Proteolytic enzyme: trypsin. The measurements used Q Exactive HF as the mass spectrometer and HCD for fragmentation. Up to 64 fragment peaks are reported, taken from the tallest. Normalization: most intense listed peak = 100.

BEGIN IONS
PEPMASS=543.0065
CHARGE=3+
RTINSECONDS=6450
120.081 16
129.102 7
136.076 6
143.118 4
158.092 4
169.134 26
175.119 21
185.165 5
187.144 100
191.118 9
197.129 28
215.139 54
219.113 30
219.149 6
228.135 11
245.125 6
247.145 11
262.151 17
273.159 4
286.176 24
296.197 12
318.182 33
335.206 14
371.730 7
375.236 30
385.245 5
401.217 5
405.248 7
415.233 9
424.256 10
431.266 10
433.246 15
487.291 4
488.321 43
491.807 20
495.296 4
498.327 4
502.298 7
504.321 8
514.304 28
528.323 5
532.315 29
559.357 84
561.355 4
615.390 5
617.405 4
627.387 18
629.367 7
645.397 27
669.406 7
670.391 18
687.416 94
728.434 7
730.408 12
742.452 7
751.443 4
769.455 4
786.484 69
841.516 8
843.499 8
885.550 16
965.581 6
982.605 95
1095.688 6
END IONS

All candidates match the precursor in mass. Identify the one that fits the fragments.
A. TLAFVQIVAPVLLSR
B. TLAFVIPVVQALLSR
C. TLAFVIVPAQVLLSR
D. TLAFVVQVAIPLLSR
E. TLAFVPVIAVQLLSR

B
Matching b and y ions: 9 for A, 18 for B, 14 for C, 10 for D and 13 for E.

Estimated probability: 0.99
Interpreted peaks: y1 = 175.12; y2 = 262.15; y3 = 375.24; y4 = 488.32; y5 = 559.36; y6 = 687.42; y7 = 786.48; y8 = 885.55; y9 = 982.61; y9(2+) = 491.81; y10 = 1095.69; b2 = 215.14; b3 = 286.18; b4 = 433.25; b5 = 532.32; b6 = 645.40; b7 = 742.45; b8 = 841.52; y1-17 = 158.09; y2-17 = 245.13; y6-18 = 669.41; y6-17 = 670.39; y6-18(2+) = 335.21; y7-17 = 769.46; y9-17 = 965.58; b2-18 = 197.13; b4-18 = 415.23; b5-18 = 514.30; b6-18 = 627.39; a2 = 187.14; a4 = 405.25; a5 = 504.32; a6 = 617.41; internal AF-28 = 191.12; internal AF = 219.11; internal FV-28 = 219.15; internal VQ = 228.14; internal FV = 247.15; internal PVV = 296.20; internal AFV = 318.18; internal ALLS = 385.25; internal PVVQ = 424.26; internal LAFV = 431.27; internal PVVQA = 495.30; immonium F = 120.08